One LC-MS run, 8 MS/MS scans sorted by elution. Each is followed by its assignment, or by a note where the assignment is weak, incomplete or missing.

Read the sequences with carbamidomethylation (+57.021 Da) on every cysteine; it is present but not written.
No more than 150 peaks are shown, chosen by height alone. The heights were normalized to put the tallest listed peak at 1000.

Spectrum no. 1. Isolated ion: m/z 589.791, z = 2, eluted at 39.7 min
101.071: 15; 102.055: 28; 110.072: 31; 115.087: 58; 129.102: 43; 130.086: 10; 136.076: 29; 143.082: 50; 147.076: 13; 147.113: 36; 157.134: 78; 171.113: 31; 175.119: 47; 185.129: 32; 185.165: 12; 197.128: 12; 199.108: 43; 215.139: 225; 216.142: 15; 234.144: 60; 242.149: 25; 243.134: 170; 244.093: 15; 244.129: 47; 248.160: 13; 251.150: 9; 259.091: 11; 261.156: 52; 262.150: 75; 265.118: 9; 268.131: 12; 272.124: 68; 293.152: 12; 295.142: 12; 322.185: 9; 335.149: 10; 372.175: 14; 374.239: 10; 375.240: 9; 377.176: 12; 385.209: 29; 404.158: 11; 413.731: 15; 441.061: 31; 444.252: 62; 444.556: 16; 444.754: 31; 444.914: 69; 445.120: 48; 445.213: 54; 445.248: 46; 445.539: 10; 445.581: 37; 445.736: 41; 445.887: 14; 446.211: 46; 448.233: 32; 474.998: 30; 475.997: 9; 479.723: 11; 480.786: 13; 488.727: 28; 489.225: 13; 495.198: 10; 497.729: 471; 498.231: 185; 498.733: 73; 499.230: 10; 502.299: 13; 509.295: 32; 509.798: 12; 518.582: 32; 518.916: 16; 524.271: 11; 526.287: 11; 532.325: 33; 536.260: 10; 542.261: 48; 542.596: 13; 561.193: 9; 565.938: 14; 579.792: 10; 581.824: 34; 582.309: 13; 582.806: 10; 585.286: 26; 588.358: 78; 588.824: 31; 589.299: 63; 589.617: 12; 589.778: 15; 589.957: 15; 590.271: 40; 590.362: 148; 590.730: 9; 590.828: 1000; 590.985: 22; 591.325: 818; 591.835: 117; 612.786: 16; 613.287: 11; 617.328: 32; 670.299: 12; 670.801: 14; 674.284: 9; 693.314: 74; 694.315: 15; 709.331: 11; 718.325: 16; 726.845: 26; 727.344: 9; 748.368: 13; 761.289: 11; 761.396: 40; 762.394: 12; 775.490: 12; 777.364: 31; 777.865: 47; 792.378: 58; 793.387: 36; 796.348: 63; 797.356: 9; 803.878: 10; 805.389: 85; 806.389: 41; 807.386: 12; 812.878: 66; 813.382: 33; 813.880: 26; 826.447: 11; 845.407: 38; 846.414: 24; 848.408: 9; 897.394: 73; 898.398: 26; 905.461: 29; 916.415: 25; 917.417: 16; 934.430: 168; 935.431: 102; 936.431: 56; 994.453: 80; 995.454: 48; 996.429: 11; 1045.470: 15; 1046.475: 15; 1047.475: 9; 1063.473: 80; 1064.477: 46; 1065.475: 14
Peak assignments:
- 147.11: y1 +K
- 234.14: y2 +S
- 796.35: y7
- 897.39: y8 +T
- 994.45: y9 +P
- 497.73: y9²⁺
- 185.13: b2 +AL
- 129.10: y1-H2O
- 130.09: y1-NH3
- 488.73: y9-H2O²⁺
- 157.13: a2
- 489.23: y9-H2O²⁺+i
- 498.23: y9²⁺+i
- 498.73: y9²⁺+2i
- 499.23: y9²⁺+3i
- 797.36: y7+i
- 898.40: y8+i
- 995.45: y9+i
Shortlist:
1. ALPTSSCIDSK - 0.85
2. anything else - 0.15

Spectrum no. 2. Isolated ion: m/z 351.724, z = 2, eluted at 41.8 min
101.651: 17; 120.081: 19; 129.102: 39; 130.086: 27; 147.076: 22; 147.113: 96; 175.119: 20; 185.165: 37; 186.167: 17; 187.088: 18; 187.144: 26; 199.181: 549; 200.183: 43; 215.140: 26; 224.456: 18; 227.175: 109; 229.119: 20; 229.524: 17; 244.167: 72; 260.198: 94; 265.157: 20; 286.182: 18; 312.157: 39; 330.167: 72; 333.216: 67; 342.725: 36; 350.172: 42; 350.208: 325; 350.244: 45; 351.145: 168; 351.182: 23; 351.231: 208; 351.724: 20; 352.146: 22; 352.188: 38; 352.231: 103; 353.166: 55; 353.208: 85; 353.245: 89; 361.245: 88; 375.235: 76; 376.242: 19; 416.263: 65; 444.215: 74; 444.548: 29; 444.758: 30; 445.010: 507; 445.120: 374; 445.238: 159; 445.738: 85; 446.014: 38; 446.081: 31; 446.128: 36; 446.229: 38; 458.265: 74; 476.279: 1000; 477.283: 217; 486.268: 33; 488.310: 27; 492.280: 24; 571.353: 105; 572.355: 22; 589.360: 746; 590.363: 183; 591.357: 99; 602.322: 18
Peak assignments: no ion series assigned
Shortlist: no confident match

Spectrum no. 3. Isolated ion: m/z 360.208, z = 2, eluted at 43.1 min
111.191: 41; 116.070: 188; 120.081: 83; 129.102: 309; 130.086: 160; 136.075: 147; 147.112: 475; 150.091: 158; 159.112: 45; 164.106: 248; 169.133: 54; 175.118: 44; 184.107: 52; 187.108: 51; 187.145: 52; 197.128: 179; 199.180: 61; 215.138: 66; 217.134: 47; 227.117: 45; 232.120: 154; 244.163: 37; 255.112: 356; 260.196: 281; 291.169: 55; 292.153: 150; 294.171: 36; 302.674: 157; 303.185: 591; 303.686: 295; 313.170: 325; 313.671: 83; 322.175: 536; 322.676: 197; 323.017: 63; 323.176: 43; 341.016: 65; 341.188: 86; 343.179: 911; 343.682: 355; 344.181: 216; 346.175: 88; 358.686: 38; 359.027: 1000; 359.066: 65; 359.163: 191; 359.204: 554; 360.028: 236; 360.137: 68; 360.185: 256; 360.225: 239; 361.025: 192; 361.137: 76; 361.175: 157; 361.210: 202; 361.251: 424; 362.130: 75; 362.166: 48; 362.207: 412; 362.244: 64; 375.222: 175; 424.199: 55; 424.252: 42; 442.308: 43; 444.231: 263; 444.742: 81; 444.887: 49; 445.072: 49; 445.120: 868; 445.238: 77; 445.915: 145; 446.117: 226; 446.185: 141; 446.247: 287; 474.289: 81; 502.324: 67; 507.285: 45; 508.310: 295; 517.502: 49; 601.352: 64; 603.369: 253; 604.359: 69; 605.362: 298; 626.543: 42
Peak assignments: no ion series assigned
Shortlist: no confident match

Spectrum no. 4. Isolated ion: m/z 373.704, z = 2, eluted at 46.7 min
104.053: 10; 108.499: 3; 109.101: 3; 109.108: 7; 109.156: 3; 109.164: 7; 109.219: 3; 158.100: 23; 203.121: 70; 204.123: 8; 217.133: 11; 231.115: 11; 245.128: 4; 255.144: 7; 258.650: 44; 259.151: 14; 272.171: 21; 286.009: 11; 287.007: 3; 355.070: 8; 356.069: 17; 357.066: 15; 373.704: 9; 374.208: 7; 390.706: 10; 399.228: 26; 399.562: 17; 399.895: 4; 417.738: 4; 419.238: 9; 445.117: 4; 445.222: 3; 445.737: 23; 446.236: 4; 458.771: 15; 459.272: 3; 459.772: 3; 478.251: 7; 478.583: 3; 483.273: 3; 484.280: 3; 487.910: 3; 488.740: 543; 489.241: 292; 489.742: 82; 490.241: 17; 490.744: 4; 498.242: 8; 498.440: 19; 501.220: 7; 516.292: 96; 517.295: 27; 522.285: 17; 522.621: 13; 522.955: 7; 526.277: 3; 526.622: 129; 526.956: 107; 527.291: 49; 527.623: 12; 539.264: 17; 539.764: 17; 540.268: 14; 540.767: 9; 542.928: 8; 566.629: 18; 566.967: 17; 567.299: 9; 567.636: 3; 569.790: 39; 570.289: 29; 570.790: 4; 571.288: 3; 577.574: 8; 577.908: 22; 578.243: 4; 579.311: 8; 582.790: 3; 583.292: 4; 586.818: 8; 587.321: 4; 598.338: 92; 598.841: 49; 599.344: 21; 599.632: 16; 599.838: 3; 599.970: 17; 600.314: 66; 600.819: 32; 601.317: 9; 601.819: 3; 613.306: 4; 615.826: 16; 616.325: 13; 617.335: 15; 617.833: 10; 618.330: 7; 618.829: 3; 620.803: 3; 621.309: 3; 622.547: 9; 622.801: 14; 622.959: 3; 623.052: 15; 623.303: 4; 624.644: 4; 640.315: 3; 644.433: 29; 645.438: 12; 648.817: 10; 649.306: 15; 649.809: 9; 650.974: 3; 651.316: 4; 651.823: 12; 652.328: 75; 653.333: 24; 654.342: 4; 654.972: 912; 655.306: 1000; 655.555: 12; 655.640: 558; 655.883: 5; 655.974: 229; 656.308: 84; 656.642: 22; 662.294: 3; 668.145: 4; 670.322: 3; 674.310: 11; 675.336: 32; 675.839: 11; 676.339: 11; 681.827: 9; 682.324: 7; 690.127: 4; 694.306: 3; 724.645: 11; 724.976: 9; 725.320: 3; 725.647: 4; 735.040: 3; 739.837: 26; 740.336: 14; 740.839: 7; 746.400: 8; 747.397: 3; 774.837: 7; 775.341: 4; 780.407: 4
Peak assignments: no ion series assigned
Shortlist: no peptide assigned

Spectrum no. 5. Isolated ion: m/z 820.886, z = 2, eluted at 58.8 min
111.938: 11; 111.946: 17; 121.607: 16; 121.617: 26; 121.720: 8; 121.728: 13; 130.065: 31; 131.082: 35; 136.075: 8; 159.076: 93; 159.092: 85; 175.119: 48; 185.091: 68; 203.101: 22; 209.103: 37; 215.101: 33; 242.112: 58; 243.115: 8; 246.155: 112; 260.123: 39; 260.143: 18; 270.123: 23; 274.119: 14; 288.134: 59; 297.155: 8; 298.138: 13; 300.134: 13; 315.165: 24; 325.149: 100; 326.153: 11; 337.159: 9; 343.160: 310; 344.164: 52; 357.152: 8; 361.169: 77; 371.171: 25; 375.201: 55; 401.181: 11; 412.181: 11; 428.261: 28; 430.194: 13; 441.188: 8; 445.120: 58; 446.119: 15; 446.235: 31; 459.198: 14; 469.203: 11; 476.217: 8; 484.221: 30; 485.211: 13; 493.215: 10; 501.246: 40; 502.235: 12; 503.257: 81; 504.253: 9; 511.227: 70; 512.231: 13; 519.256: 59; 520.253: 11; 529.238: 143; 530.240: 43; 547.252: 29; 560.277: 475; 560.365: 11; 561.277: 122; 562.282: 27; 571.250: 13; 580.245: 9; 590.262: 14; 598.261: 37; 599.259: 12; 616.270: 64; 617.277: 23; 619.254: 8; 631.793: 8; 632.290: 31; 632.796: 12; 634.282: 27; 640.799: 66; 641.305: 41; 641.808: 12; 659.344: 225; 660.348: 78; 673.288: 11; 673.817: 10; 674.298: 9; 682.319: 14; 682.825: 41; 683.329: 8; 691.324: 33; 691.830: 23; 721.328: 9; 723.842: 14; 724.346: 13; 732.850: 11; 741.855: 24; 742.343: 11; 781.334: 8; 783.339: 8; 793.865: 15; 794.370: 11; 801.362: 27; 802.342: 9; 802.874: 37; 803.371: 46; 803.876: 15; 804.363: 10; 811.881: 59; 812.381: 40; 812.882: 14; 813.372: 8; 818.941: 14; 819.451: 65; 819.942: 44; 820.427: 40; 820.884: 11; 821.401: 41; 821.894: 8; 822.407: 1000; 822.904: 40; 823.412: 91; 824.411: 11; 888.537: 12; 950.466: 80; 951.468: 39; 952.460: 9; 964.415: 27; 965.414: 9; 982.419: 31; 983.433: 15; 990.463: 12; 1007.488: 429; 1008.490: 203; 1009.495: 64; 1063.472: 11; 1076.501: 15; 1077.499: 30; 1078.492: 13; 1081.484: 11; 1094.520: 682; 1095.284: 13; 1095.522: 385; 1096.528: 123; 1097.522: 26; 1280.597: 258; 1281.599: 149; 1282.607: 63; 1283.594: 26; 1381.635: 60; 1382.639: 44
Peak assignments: no ion series assigned
Shortlist: none found

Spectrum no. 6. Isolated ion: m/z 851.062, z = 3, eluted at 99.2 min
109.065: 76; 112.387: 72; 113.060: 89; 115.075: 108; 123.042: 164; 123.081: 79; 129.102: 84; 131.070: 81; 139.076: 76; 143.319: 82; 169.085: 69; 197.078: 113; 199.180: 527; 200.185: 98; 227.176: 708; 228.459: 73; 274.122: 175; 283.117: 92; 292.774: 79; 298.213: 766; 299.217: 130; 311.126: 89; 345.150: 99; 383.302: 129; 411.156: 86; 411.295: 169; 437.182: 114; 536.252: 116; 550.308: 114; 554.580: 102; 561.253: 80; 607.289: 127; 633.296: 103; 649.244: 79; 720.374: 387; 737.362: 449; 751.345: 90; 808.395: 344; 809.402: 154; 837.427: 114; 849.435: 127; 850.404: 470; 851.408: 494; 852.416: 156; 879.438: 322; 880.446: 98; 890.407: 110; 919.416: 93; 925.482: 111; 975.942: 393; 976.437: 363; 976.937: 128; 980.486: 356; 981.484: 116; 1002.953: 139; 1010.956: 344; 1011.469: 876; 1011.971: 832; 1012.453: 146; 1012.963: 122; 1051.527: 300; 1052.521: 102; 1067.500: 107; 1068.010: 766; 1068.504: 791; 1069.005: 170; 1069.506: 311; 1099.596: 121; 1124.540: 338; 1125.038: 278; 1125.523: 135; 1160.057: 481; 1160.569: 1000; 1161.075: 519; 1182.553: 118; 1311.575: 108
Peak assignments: no ion series assigned
Shortlist: no peptide assigned
Some peaks fit a peptide that may have been co-isolated: LCYVALDFEQEMATAASSSSLEK (3+, m/z 850.73): b2 274.12, b3 437.18, b4 536.25, b5 607.29, b6 720.37, y9 879.44, y10 980.49, y11 1051.53

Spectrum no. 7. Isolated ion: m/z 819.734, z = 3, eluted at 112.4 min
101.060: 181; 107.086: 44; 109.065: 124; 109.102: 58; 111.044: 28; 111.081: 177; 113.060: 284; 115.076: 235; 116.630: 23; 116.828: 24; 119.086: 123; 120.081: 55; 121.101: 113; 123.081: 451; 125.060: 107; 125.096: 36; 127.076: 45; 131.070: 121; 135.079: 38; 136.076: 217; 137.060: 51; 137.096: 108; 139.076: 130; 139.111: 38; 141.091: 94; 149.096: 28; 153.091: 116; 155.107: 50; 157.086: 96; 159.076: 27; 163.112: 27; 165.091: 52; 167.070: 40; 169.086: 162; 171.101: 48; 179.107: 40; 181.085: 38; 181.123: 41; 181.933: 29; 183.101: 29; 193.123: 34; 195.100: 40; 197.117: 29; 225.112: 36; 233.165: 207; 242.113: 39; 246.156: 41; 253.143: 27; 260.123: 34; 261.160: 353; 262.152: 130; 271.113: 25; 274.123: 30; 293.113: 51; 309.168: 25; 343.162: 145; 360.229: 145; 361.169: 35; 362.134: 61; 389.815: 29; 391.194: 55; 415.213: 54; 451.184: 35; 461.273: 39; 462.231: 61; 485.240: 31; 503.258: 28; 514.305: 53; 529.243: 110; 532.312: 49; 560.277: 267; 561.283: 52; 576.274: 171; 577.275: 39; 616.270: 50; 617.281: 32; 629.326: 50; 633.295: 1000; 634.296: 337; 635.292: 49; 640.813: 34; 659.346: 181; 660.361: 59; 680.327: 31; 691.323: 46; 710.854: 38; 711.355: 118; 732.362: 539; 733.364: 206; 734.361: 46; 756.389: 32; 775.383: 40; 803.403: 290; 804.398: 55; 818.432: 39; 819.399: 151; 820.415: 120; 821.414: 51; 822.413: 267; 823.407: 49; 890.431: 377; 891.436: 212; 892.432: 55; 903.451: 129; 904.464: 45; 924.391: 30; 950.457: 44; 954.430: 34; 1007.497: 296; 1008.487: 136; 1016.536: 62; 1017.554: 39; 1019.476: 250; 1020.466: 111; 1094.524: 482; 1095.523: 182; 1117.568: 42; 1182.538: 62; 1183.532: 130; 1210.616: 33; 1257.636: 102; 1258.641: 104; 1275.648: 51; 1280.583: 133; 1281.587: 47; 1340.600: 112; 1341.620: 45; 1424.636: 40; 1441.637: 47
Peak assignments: no ion series assigned
Shortlist: no peptide assigned

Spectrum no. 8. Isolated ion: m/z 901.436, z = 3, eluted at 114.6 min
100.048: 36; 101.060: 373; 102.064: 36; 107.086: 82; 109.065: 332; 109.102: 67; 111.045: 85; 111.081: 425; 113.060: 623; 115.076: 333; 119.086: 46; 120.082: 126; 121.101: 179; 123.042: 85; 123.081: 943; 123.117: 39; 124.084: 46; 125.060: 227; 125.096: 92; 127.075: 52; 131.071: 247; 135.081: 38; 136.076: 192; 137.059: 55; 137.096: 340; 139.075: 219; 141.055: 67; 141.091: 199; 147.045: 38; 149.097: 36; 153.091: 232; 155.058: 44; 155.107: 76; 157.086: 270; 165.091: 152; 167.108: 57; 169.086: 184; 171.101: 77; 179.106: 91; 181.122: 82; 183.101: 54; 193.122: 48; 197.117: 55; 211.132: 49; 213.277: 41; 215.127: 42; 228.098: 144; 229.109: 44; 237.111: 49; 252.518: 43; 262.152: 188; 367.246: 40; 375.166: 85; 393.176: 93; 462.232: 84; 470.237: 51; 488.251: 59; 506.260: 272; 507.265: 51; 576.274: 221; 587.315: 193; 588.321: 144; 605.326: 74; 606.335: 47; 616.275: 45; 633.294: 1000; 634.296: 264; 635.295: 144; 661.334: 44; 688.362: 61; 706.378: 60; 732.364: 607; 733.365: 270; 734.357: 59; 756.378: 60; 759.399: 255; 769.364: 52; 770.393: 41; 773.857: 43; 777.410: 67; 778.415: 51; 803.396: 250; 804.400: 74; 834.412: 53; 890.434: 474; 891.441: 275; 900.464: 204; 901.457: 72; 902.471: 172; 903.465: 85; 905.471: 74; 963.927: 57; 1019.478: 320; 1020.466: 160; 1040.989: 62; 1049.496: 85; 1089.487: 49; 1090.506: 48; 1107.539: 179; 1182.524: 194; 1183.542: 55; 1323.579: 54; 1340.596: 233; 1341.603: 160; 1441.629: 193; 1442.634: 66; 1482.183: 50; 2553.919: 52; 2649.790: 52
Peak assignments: no ion series assigned
Shortlist: no confident match

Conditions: The biological source of the sample is Rattus norvegicus. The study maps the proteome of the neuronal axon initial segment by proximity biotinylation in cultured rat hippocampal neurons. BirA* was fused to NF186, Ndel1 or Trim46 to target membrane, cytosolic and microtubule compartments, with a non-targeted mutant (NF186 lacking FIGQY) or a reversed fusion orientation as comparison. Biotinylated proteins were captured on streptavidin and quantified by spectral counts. Conditions of this sample: strain: Sprague-Dawley; material: primary hippocampal neurons; extract: streptavidin pull-down of biotinylated proteins. The digesting enzyme was trypsin. Fragmented by HCD.